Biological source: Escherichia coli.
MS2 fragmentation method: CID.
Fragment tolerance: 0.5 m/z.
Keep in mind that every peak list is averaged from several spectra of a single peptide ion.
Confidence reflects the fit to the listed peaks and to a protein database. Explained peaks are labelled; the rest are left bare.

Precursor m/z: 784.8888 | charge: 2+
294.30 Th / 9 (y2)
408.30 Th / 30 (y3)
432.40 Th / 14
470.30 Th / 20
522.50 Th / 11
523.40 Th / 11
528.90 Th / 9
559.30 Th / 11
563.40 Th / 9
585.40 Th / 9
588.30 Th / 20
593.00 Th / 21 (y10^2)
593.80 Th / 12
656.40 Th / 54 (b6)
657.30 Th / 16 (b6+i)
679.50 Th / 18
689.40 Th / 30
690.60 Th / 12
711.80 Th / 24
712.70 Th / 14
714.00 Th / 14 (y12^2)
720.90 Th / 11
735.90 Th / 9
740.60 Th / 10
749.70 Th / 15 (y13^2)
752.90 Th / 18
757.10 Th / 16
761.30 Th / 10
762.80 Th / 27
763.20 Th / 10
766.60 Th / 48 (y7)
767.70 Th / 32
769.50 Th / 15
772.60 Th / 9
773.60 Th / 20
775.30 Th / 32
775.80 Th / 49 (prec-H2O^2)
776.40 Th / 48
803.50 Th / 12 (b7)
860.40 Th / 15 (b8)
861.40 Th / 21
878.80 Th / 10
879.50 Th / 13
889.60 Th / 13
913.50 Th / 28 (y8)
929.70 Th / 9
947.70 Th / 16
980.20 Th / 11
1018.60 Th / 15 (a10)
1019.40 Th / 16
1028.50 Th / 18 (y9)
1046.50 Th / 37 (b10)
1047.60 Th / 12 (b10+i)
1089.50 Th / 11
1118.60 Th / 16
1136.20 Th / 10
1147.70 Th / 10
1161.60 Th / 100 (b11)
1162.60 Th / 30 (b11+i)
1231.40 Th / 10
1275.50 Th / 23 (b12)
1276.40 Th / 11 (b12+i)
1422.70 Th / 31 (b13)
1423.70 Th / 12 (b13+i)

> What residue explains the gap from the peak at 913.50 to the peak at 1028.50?
Delta = 115.00; match: aspartate (D) (residue mass 115.03).

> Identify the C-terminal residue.
Lysine, written K.

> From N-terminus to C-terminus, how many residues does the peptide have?
Its length is 14 residues.

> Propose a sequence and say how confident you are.
AAIERDFGSVDNFK (0.99)